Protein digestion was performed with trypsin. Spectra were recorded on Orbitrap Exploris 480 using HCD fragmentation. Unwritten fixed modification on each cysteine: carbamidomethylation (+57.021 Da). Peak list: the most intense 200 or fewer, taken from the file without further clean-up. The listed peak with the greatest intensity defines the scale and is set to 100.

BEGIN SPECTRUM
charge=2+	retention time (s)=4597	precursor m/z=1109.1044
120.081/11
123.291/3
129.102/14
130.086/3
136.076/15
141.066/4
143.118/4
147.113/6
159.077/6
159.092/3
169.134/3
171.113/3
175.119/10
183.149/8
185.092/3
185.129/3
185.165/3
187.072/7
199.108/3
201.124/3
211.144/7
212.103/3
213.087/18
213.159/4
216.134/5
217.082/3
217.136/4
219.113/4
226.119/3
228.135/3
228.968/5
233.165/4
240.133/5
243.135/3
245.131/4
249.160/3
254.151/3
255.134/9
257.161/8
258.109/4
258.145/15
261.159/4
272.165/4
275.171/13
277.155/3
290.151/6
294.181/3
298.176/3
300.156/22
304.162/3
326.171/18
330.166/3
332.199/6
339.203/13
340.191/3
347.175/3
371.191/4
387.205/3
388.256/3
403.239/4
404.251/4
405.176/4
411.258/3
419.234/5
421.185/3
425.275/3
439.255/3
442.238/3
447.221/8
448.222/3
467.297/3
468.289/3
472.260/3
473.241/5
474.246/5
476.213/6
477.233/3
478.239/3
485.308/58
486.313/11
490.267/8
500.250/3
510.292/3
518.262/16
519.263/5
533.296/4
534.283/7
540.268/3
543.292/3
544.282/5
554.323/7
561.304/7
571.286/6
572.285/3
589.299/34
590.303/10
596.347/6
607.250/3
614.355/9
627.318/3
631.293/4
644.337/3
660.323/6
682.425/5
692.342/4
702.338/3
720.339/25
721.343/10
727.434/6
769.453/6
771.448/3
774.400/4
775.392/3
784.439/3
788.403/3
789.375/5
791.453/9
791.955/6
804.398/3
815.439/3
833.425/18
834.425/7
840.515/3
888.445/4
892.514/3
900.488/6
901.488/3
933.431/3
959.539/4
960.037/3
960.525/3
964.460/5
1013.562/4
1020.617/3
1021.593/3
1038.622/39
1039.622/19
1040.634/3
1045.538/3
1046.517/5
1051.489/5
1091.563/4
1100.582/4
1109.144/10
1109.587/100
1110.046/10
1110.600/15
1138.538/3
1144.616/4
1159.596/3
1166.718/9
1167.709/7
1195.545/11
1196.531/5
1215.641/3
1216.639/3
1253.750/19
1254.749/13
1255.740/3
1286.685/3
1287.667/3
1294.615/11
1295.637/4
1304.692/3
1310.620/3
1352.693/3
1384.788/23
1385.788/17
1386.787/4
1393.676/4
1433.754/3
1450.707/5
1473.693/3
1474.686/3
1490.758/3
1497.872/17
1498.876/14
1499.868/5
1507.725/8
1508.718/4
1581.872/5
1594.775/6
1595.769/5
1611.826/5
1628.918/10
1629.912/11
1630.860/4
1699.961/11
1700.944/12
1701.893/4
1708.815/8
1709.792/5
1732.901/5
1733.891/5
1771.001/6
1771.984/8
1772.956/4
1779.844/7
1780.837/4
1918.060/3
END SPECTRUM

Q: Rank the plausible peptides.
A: N[+0.9840]AIFAAMLMSKPTLLEPLQK
Probability: 99%

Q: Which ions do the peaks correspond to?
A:
y4 485.308
y9 1038.622
b6 589.299
b7 720.339
y12 1384.788
b3 300.156
y9 iso1 1039.622
y11 1253.750
b8 833.425
y12 iso1 1385.788
y13 1497.872
b5 518.262
y2-17 258.145
y13 iso1 1498.876
y1-18 129.102
y2 275.171
PLQ internal 339.203
y11 iso1 1254.749
y4 iso1 486.313
y14 iso1 1629.912
y15 1699.961
Imm-F 120.081
y14 1628.918
b6 iso1 590.303
b7 iso1 721.343
y10 1166.718
y5 614.355
a5 490.267
b4 447.221
PL-28 internal 183.149
y2-18 257.161
b2 187.072
PL internal 211.144
PTLLE internal 554.323
a6 561.304
b8 iso1 834.425
y6 727.434
FAA internal 290.151
y1 147.113
y5-18 596.347
a2 159.077
AIF internal 332.199
b6-18 571.286
y16 1771.001
b5 iso1 519.263
b16 iso1 1733.891
b9 964.460
b16 1732.901
y13 iso2 1499.868
SK internal 216.134
b10 1051.489
FA internal 219.113
IF internal 261.159
y12 iso2 1386.787
y17^2 959.539
ML internal 245.131
a7 692.342
ML-28 internal 217.136
IF-28 internal 233.165
AAML internal 387.205
y9 iso2 1040.634
y9-18 1020.617
b5-18 500.250
y1-17 130.086
y17^2 iso1 960.037
PT-28 internal 171.113
y3 388.256
PT internal 199.108
y7 840.515
y9-17 1021.593
PTLL internal 425.275
y17 1918.060
LE internal 243.135
b6-18 iso1 572.285
AI internal 185.129
b4 iso1 448.222
y4-18 467.297
MSK internal 347.175